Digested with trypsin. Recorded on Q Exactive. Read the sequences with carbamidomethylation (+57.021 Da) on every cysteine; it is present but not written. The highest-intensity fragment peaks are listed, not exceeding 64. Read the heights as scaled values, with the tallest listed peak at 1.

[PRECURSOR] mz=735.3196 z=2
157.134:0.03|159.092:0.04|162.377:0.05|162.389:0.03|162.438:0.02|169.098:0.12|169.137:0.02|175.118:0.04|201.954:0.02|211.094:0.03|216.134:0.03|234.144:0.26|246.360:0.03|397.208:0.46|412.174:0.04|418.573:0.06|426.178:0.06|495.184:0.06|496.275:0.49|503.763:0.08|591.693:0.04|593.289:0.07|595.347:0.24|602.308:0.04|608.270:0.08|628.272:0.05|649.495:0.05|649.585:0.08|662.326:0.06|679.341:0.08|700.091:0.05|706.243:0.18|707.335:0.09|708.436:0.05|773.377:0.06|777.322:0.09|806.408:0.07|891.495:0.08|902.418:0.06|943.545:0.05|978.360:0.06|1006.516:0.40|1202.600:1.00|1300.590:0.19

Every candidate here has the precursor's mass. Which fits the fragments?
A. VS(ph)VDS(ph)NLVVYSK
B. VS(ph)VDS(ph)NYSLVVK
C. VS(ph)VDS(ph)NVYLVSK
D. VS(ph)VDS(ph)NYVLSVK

VS(ph)VDS(ph)NLVVYSK (A). Counting the matched b and y ions gives 5 for A, 1 for B, 2 for C and 1 for D.

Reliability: secure, 99%
Marked peaks: 169.098 -> b2-H3PO4+, 216.134 -> y2-H2O+, 234.144 -> y2+, 397.208 -> y3+, 496.275 -> y4+, 503.763 -> y9-H3PO4++, 593.289 -> y10-H2O++, 595.347 -> y5+, 708.436 -> y6+, 777.322 -> b7-H3PO4+, 891.495 -> y8-H3PO4+, 1006.516 -> y9-H3PO4+